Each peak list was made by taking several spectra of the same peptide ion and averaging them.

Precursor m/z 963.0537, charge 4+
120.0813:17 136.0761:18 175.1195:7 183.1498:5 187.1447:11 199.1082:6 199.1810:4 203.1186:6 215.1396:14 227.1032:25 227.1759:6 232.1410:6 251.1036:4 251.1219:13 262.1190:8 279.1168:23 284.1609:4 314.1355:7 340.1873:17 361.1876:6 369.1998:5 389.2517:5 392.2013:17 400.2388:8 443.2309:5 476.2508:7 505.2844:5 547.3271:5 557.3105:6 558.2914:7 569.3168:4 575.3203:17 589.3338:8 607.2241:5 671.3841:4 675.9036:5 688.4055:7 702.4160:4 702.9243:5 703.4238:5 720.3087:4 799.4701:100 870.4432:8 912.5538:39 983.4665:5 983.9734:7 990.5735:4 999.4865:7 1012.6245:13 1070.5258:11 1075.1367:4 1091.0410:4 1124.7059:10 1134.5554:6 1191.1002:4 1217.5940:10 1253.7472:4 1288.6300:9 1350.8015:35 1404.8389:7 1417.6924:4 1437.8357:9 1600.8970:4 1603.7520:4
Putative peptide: TLFNVLGPLIN(+0.98)PAHPPLALIGVYSPELVLPIAETLR
Est. probability: 90%
Modifications: deamidation on N11
Elemental formula: C183H294N42O48
Order not shown by the fragments: T1-L2, F3-N4, G7-L19, I20-V22, L27-V28, A32-E33, T34-L35
Peak labels:
120.0813 17 Imm-F
136.0761 18 Imm-Y
175.1195 7 y1
183.1498 5 ?
187.1447 11 a2
199.1082 6 int PE-CO
199.1810 4 int LI-CO
203.1186 6 ?
215.1396 14 b2
227.1032 25 int PE
227.1759 6 int LI
232.1410 6 ?
251.1036 4 int YS
251.1219 13 ?
262.1190 8 int FN
279.1168 23 ?
284.1609 4 ?
314.1355 7 int SPE
340.1873 17 int PEL
361.1876 6 int FNV
369.1998 5 ?
389.2517 5 y3
392.2013 17 ?
400.2388 8 y7++
443.2309 5 ?
476.2508 7 b4
505.2844 5 ?
547.3271 5 a5
557.3105 6 b5-H2O
558.2914 7 b5-NH3
569.3168 4 ?
575.3203 17 b5
589.3338 8 y5
607.2241 5 ?
671.3841 4 b6-NH3
675.9036 5 y12++
688.4055 7 b6
702.4160 4 y6
702.9243 5 ?
703.4238 5 ?
720.3087 4 ?
799.4701 100 y7
870.4432 8 ?
912.5538 39 y8
983.4665 5 ?
983.9734 7 ?
990.5735 4 b19++
999.4865 7 ?
1012.6245 13 ?
1070.5258 11 ?
1075.1367 4 y20-H2O++
1091.0410 4 ?
1124.7059 10 y10
1134.5554 6 ?
1191.1002 4 ?
1217.5940 10 ?
1253.7472 4 y11
1288.6300 9 ?
1350.8015 35 y12
1404.8389 7 ?
1417.6924 4 ?
1437.8357 9 y13
1600.8970 4 y14
1603.7520 4 ?

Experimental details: Material from Escherichia coli was analysed. Acquired with HCD fragmentation.